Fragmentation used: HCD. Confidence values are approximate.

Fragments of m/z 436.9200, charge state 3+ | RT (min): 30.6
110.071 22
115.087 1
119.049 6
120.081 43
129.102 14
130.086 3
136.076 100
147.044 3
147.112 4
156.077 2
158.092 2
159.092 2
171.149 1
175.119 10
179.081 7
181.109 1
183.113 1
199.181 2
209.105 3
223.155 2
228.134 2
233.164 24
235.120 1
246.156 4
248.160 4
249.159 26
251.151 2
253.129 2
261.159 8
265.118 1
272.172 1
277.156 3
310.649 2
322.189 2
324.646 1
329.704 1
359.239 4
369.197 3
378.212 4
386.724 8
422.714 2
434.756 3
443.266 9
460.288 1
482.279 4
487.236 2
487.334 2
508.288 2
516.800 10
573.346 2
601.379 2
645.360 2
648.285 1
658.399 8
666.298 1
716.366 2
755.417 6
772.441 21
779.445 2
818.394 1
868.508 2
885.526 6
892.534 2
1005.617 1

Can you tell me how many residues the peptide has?
Number of residues: 11.

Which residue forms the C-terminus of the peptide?
It is arginine (R).

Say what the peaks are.
  120.081 immonium F
  136.076 immonium Y
  158.092 y1-NH3
  175.119 y1
  228.134 internal-LN
  233.164 internal-LF-CO
  246.156 y2
  249.159 a2
  261.159 internal-LF
  277.156 b2
  329.704 y6²⁺
  359.239 y3
  378.212 y7-NH3²⁺
  386.724 y7²⁺
  434.756 y8-NH3²⁺
  443.266 y8²⁺
  487.334 y4
  508.288 y9-NH3²⁺
  516.800 y9²⁺
  573.346 y10²⁺
  601.379 y5
  658.399 y6
  755.417 y7-NH3
  772.441 y7
  885.526 y8

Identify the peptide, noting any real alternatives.
YLFLNGNKLAR
Match confidence: very strong, 99%

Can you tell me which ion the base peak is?
m/z 136.076 corresponds to immonium Y, i.e. the immonium ion of tyrosine.